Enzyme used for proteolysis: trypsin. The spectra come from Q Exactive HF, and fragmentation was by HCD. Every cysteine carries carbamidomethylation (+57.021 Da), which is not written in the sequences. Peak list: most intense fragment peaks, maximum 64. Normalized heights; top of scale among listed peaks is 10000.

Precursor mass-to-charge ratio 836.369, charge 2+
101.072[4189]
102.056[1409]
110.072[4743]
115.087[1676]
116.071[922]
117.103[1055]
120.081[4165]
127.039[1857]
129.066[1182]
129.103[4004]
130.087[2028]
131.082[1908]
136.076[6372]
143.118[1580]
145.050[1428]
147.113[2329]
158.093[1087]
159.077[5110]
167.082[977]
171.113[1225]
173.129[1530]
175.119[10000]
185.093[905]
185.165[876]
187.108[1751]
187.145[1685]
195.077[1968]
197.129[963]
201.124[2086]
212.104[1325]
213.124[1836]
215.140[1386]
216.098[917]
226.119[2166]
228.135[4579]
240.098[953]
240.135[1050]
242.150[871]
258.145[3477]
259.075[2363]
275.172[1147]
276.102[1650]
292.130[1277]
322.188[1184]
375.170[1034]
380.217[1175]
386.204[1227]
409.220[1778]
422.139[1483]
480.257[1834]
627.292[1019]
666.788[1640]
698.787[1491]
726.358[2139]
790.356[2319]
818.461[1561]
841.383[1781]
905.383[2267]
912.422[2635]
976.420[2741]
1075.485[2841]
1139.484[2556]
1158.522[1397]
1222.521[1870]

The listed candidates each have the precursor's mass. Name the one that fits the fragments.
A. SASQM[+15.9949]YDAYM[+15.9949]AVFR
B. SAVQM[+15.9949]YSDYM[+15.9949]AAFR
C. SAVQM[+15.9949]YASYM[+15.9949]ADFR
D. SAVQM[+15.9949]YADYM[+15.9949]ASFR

D; SAVQM[+15.9949]YADYM[+15.9949]ASFR. Match counts for b and y ions: 3 for A, 7 for B, 8 for C and 12 for D.

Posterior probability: 99%
Marked peaks: {"101.072": "Imm-Q", "120.081": "Imm-F", "131.082": "a2", "136.076": "Imm-Y", "158.093": "y1-NH3", "159.077": "b2", "175.119": "y1", "240.135": "b3-H2O", "258.145": "b3", "322.188": "y2", "375.170": "internal VQM[+15.9949]", "386.204": "b4", "409.220": "y3", "480.257": "y4", "627.292": "y5", "698.787": "y11-H2O++", "726.358": "y6-CH4SO", "790.356": "y6", "841.383": "y7-CH4SO", "905.383": "y7", "912.422": "y8-CH4SO", "976.420": "y8", "1075.485": "y9-CH4SO", "1139.484": "y9", "1222.521": "y10-CH4SO"}